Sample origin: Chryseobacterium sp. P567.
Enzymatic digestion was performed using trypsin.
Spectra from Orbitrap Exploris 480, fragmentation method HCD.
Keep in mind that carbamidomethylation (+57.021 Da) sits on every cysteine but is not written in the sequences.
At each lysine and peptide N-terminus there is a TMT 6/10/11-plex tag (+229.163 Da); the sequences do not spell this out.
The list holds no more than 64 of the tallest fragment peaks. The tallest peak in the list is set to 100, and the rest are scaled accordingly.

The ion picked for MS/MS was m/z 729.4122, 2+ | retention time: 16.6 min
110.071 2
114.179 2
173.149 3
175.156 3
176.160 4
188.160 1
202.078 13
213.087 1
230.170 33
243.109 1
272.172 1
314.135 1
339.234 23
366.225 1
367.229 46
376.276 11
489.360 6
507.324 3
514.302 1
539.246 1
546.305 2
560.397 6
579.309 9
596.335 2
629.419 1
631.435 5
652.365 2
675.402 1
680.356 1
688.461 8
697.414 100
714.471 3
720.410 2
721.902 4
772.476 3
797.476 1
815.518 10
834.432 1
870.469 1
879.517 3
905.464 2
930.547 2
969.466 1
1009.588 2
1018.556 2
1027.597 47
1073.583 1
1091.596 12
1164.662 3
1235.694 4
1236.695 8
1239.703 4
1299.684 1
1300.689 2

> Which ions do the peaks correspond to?
* 376.276 = y1
* 489.360 = y2
* 560.397 = y3
* 631.435 = y4
* 879.517 = y6
* 1091.596 = y8
* 546.305 = y8++
* 367.229 = b1
* 579.309 = b3
* 680.356 = b4
* 969.466 = b7
* 714.471 = y5-CH4SO
* 815.518 = y6-CH4SO
* 930.547 = y7-CH4SO
* 1027.597 = y8-CH4SO
* 1073.583 = y8-H2O
* 514.302 = y8-CH4SO++
* 834.432 = b6-CH4SO
* 905.464 = b7-CH4SO
* 1018.556 = b8-CH4SO
* 339.234 = a1
* 652.365 = a4
* 697.414 = p-CH4SO++
* 720.410 = p-H2O++
* 314.135 = PDT internal
* 110.071 = imm H
* 230.170 = tag ion

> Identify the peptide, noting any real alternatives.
{"HPDTM[Oxidation]AAIK": 0.99}

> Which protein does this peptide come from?
ATP synthase subunit alpha (atpA, A0A5R9PUY3, Chryseobacterium indologenes), residues 493 to 501; number of other genes with the same peptide: 1.

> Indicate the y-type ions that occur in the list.
y1, y2, y3, y4, y6 and y8.